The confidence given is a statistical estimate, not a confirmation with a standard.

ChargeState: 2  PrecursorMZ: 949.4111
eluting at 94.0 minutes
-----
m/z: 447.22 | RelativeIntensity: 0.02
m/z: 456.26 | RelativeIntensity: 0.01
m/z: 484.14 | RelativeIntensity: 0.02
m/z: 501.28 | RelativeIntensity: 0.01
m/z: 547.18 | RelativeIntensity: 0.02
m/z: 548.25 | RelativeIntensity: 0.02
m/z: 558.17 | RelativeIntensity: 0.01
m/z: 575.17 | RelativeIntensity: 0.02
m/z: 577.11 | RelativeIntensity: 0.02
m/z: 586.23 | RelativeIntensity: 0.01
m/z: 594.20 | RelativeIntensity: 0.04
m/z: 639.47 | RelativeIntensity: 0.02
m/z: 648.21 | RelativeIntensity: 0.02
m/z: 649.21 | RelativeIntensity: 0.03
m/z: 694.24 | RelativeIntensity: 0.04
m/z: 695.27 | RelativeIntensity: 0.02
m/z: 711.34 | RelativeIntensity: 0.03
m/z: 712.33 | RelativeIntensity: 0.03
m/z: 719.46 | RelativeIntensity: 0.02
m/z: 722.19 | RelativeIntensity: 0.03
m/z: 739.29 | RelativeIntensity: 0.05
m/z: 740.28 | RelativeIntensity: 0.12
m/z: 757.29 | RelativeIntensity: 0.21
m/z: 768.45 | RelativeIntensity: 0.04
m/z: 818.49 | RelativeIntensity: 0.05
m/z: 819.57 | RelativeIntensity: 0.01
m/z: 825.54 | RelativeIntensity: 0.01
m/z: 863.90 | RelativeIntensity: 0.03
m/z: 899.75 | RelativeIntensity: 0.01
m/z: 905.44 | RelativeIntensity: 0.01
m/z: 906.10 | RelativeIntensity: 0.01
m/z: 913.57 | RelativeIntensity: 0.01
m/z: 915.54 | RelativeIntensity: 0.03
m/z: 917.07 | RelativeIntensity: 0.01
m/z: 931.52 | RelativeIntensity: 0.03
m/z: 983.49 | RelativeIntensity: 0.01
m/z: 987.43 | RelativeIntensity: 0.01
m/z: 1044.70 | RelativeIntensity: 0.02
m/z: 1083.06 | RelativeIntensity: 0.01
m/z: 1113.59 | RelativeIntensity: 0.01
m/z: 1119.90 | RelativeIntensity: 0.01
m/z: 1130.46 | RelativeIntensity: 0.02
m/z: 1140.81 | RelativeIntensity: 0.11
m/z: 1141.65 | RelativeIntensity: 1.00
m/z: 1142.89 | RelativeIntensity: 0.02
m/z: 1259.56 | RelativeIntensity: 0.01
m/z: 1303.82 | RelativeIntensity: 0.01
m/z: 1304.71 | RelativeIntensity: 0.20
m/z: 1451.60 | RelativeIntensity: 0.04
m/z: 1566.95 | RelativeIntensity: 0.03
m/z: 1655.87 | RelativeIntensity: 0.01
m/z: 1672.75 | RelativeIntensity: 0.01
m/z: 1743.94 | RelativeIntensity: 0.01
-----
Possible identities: {"GNC[Carbamidomethyl]DFYPEFENEAVAK[Label:13C(6)15N(2)]": "confident, 99%"}
Molecular formula: C77[13C]6H116N18[15N]2O29S
Precursor error: -0.2 ppm
Matched intensity: 69%
Bonds covered: 8 of 15
Source protein: Phosphoesterase (NWMN_1065, A0A0H3K885)
Location: 53-68
Species: Staphylococcus aureus
Order taken from the database: G1-N2, D4-F5, P7-E8, N11-V14, A15-K16
Peak labels:
-----
m/z: 447.22 | RelativeIntensity: 0.02 | label: unassigned
m/z: 456.26 | RelativeIntensity: 0.01 | label: unassigned
m/z: 484.14 | RelativeIntensity: 0.02 | label: unassigned
m/z: 501.28 | RelativeIntensity: 0.01 | label: unassigned
m/z: 547.18 | RelativeIntensity: 0.02 | label: unassigned
m/z: 548.25 | RelativeIntensity: 0.02 | label: unassigned
m/z: 558.17 | RelativeIntensity: 0.01 | label: unassigned
m/z: 575.17 | RelativeIntensity: 0.02 | label: unassigned
m/z: 577.11 | RelativeIntensity: 0.02 | label: unassigned
m/z: 586.23 | RelativeIntensity: 0.01 | label: unassigned
m/z: 594.20 | RelativeIntensity: 0.04 | label: b5
m/z: 639.47 | RelativeIntensity: 0.02 | label: y6
m/z: 648.21 | RelativeIntensity: 0.02 | label: unassigned
m/z: 649.21 | RelativeIntensity: 0.03 | label: unassigned
m/z: 694.24 | RelativeIntensity: 0.04 | label: unassigned
m/z: 695.27 | RelativeIntensity: 0.02 | label: unassigned
m/z: 711.34 | RelativeIntensity: 0.03 | label: unassigned
m/z: 712.33 | RelativeIntensity: 0.03 | label: unassigned
m/z: 719.46 | RelativeIntensity: 0.02 | label: unassigned
m/z: 722.19 | RelativeIntensity: 0.03 | label: unassigned
m/z: 739.29 | RelativeIntensity: 0.05 | label: b6-18
m/z: 740.28 | RelativeIntensity: 0.12 | label: b6-17
m/z: 757.29 | RelativeIntensity: 0.21 | label: b6
m/z: 768.45 | RelativeIntensity: 0.04 | label: y7
m/z: 818.49 | RelativeIntensity: 0.05 | label: unassigned
m/z: 819.57 | RelativeIntensity: 0.01 | label: unassigned
m/z: 825.54 | RelativeIntensity: 0.01 | label: unassigned
m/z: 863.90 | RelativeIntensity: 0.03 | label: y14^2
m/z: 899.75 | RelativeIntensity: 0.01 | label: unassigned
m/z: 905.44 | RelativeIntensity: 0.01 | label: unassigned
m/z: 906.10 | RelativeIntensity: 0.01 | label: unassigned
m/z: 913.57 | RelativeIntensity: 0.01 | label: unassigned
m/z: 915.54 | RelativeIntensity: 0.03 | label: y8
m/z: 917.07 | RelativeIntensity: 0.01 | label: unassigned
m/z: 931.52 | RelativeIntensity: 0.03 | label: unassigned
m/z: 983.49 | RelativeIntensity: 0.01 | label: unassigned
m/z: 987.43 | RelativeIntensity: 0.01 | label: unassigned
m/z: 1044.70 | RelativeIntensity: 0.02 | label: unassigned
m/z: 1083.06 | RelativeIntensity: 0.01 | label: unassigned
m/z: 1113.59 | RelativeIntensity: 0.01 | label: unassigned
m/z: 1119.90 | RelativeIntensity: 0.01 | label: unassigned
m/z: 1130.46 | RelativeIntensity: 0.02 | label: b9
m/z: 1140.81 | RelativeIntensity: 0.11 | label: unassigned
m/z: 1141.65 | RelativeIntensity: 1.00 | label: y10
m/z: 1142.89 | RelativeIntensity: 0.02 | label: unassigned
m/z: 1259.56 | RelativeIntensity: 0.01 | label: b10
m/z: 1303.82 | RelativeIntensity: 0.01 | label: unassigned
m/z: 1304.71 | RelativeIntensity: 0.20 | label: y11
m/z: 1451.60 | RelativeIntensity: 0.04 | label: unassigned
m/z: 1566.95 | RelativeIntensity: 0.03 | label: y13
m/z: 1655.87 | RelativeIntensity: 0.01 | label: unassigned
m/z: 1672.75 | RelativeIntensity: 0.01 | label: b14
m/z: 1743.94 | RelativeIntensity: 0.01 | label: unassigned
-----

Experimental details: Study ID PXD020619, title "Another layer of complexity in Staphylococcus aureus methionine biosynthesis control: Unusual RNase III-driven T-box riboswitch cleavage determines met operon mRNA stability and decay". organism=Staphylococcus aureus subsp. aureus str. Newman. Peptides were generated by digestion with trypsin. Ions fragmented via CID. MS2 resolution: low (0.5 m/z tolerance).